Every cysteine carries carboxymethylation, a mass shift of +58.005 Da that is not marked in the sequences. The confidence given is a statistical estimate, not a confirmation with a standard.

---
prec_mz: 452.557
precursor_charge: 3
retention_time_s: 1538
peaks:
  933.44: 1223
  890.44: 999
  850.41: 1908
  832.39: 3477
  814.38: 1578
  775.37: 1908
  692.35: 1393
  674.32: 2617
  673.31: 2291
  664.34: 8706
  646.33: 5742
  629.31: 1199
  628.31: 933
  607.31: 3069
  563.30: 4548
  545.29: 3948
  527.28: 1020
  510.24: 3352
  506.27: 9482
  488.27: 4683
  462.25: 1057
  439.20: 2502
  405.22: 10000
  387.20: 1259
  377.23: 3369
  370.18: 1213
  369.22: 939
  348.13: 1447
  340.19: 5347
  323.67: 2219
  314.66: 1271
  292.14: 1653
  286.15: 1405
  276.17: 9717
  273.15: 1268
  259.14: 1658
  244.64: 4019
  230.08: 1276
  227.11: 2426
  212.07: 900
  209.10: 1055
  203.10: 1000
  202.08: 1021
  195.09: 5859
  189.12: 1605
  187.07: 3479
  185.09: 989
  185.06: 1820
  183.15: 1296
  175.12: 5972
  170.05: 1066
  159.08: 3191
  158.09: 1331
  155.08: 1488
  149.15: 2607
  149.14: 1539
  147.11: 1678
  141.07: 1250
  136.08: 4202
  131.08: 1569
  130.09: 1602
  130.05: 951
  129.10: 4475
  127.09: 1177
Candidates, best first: {"HGPLTGEGTTETR": 0.99}
Calculated mass: 1354.6477 Da
Intensity explained: 66%
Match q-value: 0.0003
Order not shown by the fragments: H1-G2, T5-G6, T10-E11
Assigned peaks: 175.12 y1; 276.17 y2; 506.27 y4; 607.31 y5; 664.34 y6; 195.09 b2; 292.14 b3; 405.22 b4; 563.30 b6; 692.35 b7; 850.41 b9; 158.09 y1-NH3; 259.14 y2-NH3; 387.20 y3-H2O; 646.33 y6-H2O; 323.67 y6-H2O 2+; 775.37 y7-H2O; 488.27 b5-H2O; 244.64 b5-H2O 2+; 545.29 b6-H2O; 273.15 b6-H2O 2+; 832.39 b9-H2O; 933.44 b10-H2O; 377.23 a4; 127.09 int. GP-CO; 131.08 int. TG-CO; 141.07 int. TG-H2O; 155.08 int. GP; 159.08 int. TG; 185.09 int. TT-H2O; 187.07 int. GE; 203.10 int. TT

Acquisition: Organism of origin: Sus scrofa. Recorded for this sample: material: small intestinal submucosa; treatment: decellularized (commercial). The protein sample was treated with trypsin for digestion. Measured on Orbitrap Fusion.